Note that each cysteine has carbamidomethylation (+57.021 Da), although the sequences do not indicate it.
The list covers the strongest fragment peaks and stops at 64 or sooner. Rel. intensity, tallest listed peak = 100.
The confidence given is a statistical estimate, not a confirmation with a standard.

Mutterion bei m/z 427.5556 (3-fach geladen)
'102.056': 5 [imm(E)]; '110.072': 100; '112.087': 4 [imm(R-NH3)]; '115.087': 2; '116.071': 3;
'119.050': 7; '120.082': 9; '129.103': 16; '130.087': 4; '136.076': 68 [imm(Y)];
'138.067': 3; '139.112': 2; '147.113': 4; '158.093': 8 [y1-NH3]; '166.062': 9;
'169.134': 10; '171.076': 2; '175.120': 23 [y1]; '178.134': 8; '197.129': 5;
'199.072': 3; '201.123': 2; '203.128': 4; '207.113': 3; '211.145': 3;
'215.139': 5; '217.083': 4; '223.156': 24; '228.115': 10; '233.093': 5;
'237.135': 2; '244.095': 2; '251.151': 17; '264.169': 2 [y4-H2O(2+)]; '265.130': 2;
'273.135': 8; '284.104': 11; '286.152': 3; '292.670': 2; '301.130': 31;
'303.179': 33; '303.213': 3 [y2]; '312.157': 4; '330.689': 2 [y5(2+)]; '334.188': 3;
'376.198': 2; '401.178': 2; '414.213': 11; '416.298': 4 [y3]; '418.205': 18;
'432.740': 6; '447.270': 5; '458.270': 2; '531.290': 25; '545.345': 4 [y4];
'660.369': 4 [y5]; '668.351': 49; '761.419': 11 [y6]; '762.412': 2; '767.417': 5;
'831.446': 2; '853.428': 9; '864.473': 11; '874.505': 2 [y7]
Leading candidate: YNELTDELKR (very strong)
PTMs: none
Calculated monoisotopic mass: 1279.6408 Da
Error: +3.2 ppm
Share of listed intensity explained: 21%
Bonds covered: 7 of 9
Protein: Chaperone protein DnaK (dnaK, A0A0B7GVT9)
Position in protein: 77-86
Residues whose order the peaks leave open: Y1-E3
Looks chimeric with: YHIPVHLDGAR, 3+, precursor 426.56. Ions: b2 301.130, y3 303.179, b3 414.213, y4 418.205, y5 531.290, y6 668.351, y7 767.417, y8 864.473

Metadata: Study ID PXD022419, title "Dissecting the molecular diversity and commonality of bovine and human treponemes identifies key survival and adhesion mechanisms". The sample was digested using trypsin. Instrument = Q Exactive.